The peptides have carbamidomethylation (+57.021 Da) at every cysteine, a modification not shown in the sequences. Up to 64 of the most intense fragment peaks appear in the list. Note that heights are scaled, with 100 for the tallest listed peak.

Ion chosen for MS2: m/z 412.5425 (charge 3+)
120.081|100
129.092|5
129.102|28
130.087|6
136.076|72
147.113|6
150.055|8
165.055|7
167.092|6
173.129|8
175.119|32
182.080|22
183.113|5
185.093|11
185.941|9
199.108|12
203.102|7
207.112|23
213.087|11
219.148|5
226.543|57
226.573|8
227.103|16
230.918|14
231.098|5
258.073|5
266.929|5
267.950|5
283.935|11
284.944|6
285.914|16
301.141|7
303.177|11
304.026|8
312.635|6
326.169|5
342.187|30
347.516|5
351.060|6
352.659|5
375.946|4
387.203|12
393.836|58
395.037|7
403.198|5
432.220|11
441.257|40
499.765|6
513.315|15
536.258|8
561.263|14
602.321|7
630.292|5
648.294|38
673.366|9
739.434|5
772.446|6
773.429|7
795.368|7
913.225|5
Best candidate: RGQVFSEEQR [almost certain]
Formula: C51H82N18O18; Mass error: +0.2 ppm; Measured neutral mass: 1234.606 Da; Order taken from the database: R1-Q3
Fragment matches: 120.081 (imm. F); 441.257 (b4); 648.294 (y5); 175.119 (y1); 342.187 (b3); 561.263 (y4); 303.177 (y2); 432.220 (y3); 795.368 (y6)

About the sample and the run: Sample from Fomitopsis pinicola. Proteolysis: trypsin. MS/MS acquired on Orbitrap Exploris 480.